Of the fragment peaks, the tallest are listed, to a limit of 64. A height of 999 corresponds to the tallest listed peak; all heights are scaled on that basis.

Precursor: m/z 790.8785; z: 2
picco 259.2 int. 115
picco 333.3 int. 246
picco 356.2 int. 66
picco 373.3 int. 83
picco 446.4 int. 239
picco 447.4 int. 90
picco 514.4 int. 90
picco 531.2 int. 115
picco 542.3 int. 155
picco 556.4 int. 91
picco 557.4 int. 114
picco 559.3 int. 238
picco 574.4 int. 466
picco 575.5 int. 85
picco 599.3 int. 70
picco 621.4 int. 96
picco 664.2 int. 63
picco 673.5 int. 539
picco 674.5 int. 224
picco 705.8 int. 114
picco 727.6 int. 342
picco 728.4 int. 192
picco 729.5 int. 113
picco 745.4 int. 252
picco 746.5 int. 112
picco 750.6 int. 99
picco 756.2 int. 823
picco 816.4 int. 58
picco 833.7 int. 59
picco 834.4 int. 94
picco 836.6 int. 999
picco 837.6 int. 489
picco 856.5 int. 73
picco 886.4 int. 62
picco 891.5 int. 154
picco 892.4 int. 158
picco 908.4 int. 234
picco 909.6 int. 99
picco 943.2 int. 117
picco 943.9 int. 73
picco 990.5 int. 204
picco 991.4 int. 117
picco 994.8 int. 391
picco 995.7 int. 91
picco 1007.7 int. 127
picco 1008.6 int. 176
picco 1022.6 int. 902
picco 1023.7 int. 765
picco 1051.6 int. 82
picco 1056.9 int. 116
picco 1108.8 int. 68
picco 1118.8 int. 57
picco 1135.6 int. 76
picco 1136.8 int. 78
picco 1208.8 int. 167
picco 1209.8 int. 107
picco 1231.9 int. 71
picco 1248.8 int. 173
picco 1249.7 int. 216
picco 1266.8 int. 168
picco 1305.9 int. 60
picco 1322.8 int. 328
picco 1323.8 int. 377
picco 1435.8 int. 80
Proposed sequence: (cam)-NSGGWWYVQIGEK (favoured, 70%)
Measured neutral mass: 1579.742 Da
Ion assignments:
259.2 → b(2)
333.3 → y(3)
356.2 → b(4)-NH3
373.3 → b(4)
446.4 → y(4)
447.4 → y(4) iso1
531.2 → a(5)
542.3 → b(5)-NH3
556.4 → y(5)-H2O
557.4 → y(5)-NH3
559.3 → b(5)
574.4 → y(5)
575.5 → y(5) iso1
673.5 → y(6)
674.5 → y(6) iso1
745.4 → b(6)
746.5 → b(6) iso1
836.6 → y(7)
837.6 → y(7) iso1
891.5 → b(7)-NH3
908.4 → b(7)
909.6 → b(7) iso1
990.5 → b(8)-NH3
991.4 → b(8)-NH3 iso1
1022.6 → y(8)
1118.8 → b(9)-NH3
1135.6 → b(9)
1208.8 → y(9)
1209.8 → y(9) iso1
1248.8 → b(10)
1322.8 → y(11)

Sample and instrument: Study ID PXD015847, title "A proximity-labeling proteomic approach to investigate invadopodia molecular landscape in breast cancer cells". The specimen is from Homo sapiens. Recorded for this sample: strain: MDA-MB-231; material: cells; extract: avidin pulldown of biotinylated proteins. Protein digestion was performed with trypsin. MS instrument: LTQ Orbitrap Velos. Fragment m/z values are accurate only to about 0.5.